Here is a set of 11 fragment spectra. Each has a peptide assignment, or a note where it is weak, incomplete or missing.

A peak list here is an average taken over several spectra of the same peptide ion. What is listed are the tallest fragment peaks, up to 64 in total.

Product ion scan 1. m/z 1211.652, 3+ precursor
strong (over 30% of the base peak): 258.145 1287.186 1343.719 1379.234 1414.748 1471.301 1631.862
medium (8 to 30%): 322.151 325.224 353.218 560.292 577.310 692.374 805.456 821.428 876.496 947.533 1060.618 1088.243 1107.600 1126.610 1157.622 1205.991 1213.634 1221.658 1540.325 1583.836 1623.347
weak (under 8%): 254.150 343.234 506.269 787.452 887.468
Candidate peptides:
- VGTLPSHLAALMQTNINVQTLLTEAILTENRDR: 0.90
Identified fragments: b3 at 258.145, internal PSH at 322.151, b4-H2O at 353.218, internal PSHLA at 506.269, y4 at 560.292, internal PSHLAA at 577.310, b7 at 692.374, b8-H2O at 787.452, b8 at 805.456, b9 at 876.496, b10 at 947.533, b11 at 1060.618, y20²⁺ at 1157.622, precursor-NH3³⁺ at 1205.991, y21²⁺ at 1221.658, y22²⁺ at 1287.186, y23²⁺ at 1343.719, y24²⁺ at 1379.234, y25²⁺ at 1414.748, y26²⁺ at 1471.301, y29-NH3²⁺ at 1623.347, y29²⁺ at 1631.862

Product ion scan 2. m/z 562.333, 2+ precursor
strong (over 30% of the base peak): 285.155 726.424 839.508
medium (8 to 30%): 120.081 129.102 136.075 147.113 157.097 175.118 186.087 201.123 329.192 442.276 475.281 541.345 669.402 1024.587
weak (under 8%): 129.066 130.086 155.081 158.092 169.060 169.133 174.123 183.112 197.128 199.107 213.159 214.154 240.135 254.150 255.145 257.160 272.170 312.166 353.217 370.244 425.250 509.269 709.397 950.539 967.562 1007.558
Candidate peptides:
- VGQLGQVLGPR: 0.99
Identified fragments: a2 at 129.102, internal GP at 155.081, b2 at 157.097, y1-NH3 at 158.092, y1 at 175.118, internal GQ at 186.087, internal VL at 213.159, y2-NH3 at 255.145, a3 at 257.160, y2 at 272.170, b3 at 285.155, y3-NH3 at 312.166, y3 at 329.192, y4-NH3 at 425.250, y4 at 442.276, y5 at 541.345, y6 at 669.402, y7-NH3 at 709.397, y7 at 726.424, y8 at 839.508, y9-NH3 at 950.539, y9 at 967.562, y10-NH3 at 1007.558, y10 at 1024.587

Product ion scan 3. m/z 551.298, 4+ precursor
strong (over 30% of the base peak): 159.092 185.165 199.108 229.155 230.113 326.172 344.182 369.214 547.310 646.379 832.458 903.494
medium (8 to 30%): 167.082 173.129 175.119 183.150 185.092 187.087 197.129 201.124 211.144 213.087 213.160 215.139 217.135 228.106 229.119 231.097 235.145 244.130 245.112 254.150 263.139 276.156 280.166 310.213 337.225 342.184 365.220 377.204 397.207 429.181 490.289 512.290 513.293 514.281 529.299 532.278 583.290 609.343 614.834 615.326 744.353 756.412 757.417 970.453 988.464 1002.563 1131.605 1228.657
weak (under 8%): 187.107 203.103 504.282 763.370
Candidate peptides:
- VIPSIAYTEPEVAWVGLTEK: 0.99
Identified fragments: Imm-W at 159.092, internal PS-H2O at 167.082, internal SI-CO at 173.129, internal IP-CO at 183.150, internal PS at 185.092, a2 at 185.165, internal LT-H2O at 197.129, internal SI at 201.124, internal TE-CO at 203.103, internal IP at 211.144, internal TE-H2O at 213.087, b2 at 213.160, internal LT at 215.139, internal EV at 229.119, internal TE at 231.097, y2 at 276.156, b3 at 310.213, internal PEV at 326.172, internal LTE at 344.182, internal PSIA at 369.214, y3 at 377.204, internal PEVA at 397.207, y4 at 490.289, y5-H2O at 529.299, internal PSIAY at 532.278, y5 at 547.310, internal PEVAW at 583.290, y11²⁺ at 614.834, y6 at 646.379, y7 at 832.458, y8 at 903.494, y9 at 1002.563, y10 at 1131.605, y11 at 1228.657

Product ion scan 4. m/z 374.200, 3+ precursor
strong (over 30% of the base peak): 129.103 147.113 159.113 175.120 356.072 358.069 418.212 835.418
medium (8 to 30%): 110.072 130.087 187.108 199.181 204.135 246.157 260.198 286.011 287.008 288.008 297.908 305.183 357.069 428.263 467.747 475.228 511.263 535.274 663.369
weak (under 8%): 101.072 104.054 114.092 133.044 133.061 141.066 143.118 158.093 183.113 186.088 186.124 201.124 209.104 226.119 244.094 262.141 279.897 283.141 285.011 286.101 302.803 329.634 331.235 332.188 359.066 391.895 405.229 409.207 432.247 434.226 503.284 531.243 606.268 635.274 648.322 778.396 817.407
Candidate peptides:
- VSVGDKTETGK: 0.99
Identified fragments: y1-H2O at 129.103, y1-NH3 at 130.087, y1 at 147.113, a2 at 159.113, y2-H2O at 186.124, b2 at 187.108, y2 at 204.135, y4-NH3²⁺ at 209.104, y3 at 305.183, y6²⁺ at 332.188, y8-H2O²⁺ at 409.207, y8²⁺ at 418.212, y4 at 434.226, y9²⁺ at 467.747, y10²⁺ at 511.263, y5 at 535.274, y6 at 663.369, y7 at 778.396, y8-H2O at 817.407, y8 at 835.418

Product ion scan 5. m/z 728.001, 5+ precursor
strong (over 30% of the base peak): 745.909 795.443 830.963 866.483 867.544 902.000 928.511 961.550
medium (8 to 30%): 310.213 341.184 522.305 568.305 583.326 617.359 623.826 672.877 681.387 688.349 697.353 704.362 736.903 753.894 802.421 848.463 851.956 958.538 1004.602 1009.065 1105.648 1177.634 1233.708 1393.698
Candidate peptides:
- VTAIHPATGISESELLTLAAAVEQGATHPLAQAIVR: 0.99
Identified fragments: b5 at 522.305, y12²⁺ at 617.359, b13-H2O²⁺ at 623.826, y13-NH3²⁺ at 672.877, y13²⁺ at 681.387, b14-H2O²⁺ at 688.349, b14²⁺ at 697.353, y14-H2O²⁺ at 736.903, y14²⁺ at 745.909, b15²⁺ at 753.894, y15²⁺ at 795.443, y16²⁺ at 830.963, b9 at 848.463, b17-H2O²⁺ at 851.956, y17²⁺ at 866.483, y8 at 867.544, y18²⁺ at 902.000, y19²⁺ at 958.538, b10 at 961.550, y9 at 1004.602, y20²⁺ at 1009.065, y10 at 1105.648, b12 at 1177.634, y12 at 1233.708, b14 at 1393.698

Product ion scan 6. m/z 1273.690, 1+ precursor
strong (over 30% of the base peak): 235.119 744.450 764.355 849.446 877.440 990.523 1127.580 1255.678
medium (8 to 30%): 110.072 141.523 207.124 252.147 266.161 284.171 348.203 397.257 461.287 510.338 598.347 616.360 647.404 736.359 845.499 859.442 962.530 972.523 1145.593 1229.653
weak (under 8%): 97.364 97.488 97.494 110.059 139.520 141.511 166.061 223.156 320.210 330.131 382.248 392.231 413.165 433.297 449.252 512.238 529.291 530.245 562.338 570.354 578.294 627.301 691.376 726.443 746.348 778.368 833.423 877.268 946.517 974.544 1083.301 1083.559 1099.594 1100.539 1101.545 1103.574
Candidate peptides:
- VAEETPHLIHK: 0.99
Identified fragments: Imm-H at 110.072, internal PH-CO at 207.124, internal PH at 235.119, y2-H2O at 266.161, y2 at 284.171, internal AEE at 330.131, internal PHL at 348.203, y3 at 397.257, internal TPHL at 449.252, internal PHLI at 461.287, y4 at 510.338, b5-H2O at 512.238, b5 at 530.245, internal PHLIH at 598.347, b6 at 627.301, y5 at 647.404, a7 at 736.359, y6 at 744.450, b7-H2O at 746.348, b7 at 764.355, y7 at 845.499, a8 at 849.446, b8 at 877.440, a9 at 962.530, b9-H2O at 972.523, y8 at 974.544, b9 at 990.523, a10 at 1099.594, y9 at 1103.574, b10 at 1127.580, precursor-H2O at 1255.678

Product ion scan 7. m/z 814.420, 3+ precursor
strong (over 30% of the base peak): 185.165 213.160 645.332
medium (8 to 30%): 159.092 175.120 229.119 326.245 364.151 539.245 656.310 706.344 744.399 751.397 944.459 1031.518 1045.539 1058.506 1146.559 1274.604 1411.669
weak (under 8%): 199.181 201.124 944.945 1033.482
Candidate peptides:
- VLIVESEFLHQDTWVGNAVER: 0.99
Identified fragments: Imm-W at 159.092, y1 at 175.120, a2 at 185.165, b2 at 213.160, y4-NH3²⁺ at 229.119, b3 at 326.245, internal SEF at 364.151, y6 at 645.332, y12²⁺ at 706.344, y7 at 744.399, y16²⁺ at 944.459, y16²⁺ isotope at 944.945, y9 at 1031.518, y18²⁺ at 1058.506, y10 at 1146.559, y11 at 1274.604, y12 at 1411.669

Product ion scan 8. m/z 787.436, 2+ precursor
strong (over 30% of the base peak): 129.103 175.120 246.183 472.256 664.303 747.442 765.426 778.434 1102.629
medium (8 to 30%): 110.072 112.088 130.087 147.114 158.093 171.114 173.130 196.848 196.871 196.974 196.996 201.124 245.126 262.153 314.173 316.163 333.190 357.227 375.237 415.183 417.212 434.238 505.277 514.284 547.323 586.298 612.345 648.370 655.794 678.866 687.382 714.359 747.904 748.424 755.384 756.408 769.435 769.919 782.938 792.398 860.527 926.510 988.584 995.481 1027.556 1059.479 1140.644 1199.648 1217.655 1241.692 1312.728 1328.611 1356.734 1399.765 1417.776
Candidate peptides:
- VTRDNQIVTLTASR: 0.99
Identified fragments: Imm-R-NH3 at 112.088, y1-NH3 at 158.093, a2 at 173.130, y1 at 175.120, b2 at 201.124, y2-NH3 at 245.126, y2 at 262.153, y3-NH3 at 316.163, y3 at 333.190, b3 at 357.227, y4-NH3 at 417.212, y4 at 434.238, b4 at 472.256, b9-H2O²⁺ at 505.277, b9²⁺ at 514.284, y5 at 547.323, b5 at 586.298, b11-H2O²⁺ at 612.345, y6 at 648.370, y12-NH3²⁺ at 678.866, y12²⁺ at 687.382, b6 at 714.359, y7 at 747.442, precursor-H2O²⁺ at 778.434, y8 at 860.527, b8 at 926.510, y9 at 988.584, b9 at 1027.556, y10 at 1102.629, b10 at 1140.644, y11-H2O at 1199.648, y11 at 1217.655, b11 at 1241.692, b12 at 1312.728, y12-NH3 at 1356.734, b13 at 1399.765

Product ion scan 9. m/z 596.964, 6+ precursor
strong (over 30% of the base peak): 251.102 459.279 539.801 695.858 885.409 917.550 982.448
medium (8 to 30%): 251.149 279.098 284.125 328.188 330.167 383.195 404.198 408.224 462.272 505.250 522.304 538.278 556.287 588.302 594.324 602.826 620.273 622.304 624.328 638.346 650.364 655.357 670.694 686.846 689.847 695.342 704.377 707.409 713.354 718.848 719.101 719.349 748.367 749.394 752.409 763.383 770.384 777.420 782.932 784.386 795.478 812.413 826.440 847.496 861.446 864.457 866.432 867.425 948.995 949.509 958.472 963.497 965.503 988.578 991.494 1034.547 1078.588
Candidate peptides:
- VTIEYVMLDHVNDGTEHAHQLAELLKDTPC[Carbamidomethyl]K: 0.60
Identified fragments: y3 at 404.198, y4 at 505.250, b5-H2O at 588.302, y5 at 620.273, y6 at 748.367, y7 at 861.446, b8 at 949.509

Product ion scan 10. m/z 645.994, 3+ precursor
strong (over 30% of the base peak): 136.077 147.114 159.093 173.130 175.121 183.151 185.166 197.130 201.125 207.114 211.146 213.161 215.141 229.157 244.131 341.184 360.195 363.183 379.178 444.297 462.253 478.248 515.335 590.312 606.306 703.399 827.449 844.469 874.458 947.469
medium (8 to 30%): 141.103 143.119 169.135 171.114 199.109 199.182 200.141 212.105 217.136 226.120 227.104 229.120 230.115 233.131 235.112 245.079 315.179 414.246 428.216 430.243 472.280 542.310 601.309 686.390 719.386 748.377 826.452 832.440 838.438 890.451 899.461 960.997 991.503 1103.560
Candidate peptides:
- VPKDVFM[Oxidation]GVDELQVGMR: 0.99
Identified fragments: a2 at 169.135, y1 at 175.121, b2 at 197.130, internal PKD at 341.184, y3 at 363.183, y4 at 462.253, y5 at 590.312, b6 at 686.390, y6 at 703.399, b8-CH4SO at 826.452, y7 at 832.440, b8 at 890.451, y8 at 947.469, y10 at 1103.560

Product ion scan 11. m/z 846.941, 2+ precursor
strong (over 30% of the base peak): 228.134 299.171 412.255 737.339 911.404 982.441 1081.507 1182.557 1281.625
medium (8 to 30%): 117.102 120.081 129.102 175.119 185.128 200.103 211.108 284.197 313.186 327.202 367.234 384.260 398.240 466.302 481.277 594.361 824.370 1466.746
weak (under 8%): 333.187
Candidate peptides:
- VQALVTVASSPC[Carbamidomethyl]FSAR: 0.99
Identified fragments: Imm-F at 120.081, y1 at 175.119, internal AL at 185.128, internal QA at 200.103, b2-NH3 at 211.108, b2 at 228.134, internal ALV at 284.197, b3 at 299.171, internal QAL at 313.186, y3 at 333.187, a4 at 384.260, b4 at 412.255, b6-H2O at 594.361, y6 at 737.339, y7 at 824.370, y8 at 911.404, y9 at 982.441, y10 at 1081.507, y11 at 1182.557, y12 at 1281.625

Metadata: The sample under study is from Escherichia coli. Fragment ions were generated by HCD.